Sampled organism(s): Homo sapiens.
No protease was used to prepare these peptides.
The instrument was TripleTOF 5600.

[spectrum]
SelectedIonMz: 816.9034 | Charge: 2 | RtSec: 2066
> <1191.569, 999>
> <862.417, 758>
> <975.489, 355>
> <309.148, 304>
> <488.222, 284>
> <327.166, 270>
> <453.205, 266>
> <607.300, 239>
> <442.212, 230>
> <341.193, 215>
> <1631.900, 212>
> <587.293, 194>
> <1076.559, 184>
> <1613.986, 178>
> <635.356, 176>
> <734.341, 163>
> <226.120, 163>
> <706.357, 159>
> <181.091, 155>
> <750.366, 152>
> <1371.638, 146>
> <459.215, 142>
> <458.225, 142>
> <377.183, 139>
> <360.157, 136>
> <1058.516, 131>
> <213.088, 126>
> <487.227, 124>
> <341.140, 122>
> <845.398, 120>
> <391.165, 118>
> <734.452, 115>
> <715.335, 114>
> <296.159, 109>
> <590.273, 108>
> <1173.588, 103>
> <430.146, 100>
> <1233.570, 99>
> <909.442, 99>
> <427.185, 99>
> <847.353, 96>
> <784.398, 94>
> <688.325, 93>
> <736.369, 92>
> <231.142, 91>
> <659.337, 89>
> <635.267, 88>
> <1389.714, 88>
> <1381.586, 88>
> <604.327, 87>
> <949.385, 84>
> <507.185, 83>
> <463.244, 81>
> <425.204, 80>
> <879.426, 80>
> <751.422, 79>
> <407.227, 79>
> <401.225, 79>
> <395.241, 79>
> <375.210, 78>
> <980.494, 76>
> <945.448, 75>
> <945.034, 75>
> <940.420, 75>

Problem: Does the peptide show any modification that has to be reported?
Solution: No.

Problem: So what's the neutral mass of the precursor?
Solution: Using (m/z − 1.00728) × 2, the mass is 1631.792 Da.

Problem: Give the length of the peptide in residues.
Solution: It contains 14 residues.

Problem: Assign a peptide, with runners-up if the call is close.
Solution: FPDQFVQITDPTQP (fairly high, 95%)

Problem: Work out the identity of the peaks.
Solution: int PD 213.088 | y2-18 226.120 | y3-18 327.166 | b3 360.157 | int QFV 375.210 | int DQF 391.165 | y4-17 425.204 | y4 442.212 | int QITD 458.225 | b4 488.222 | b5 635.267 | a6 706.357 | int PDQFVQ 715.335 | b6 734.341 | b7-17 845.398 | b7 862.417 | b8 975.489 | y9-18 980.494 | b9-18 1058.516 | b9 1076.559 | b10-18 1173.588 | b10 1191.569 | b12-18 1371.638 | b12 1389.714

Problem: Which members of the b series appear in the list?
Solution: b3, b4, b5, b6, b7, b8, b9, b10 and b12.

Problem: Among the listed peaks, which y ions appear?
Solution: y4.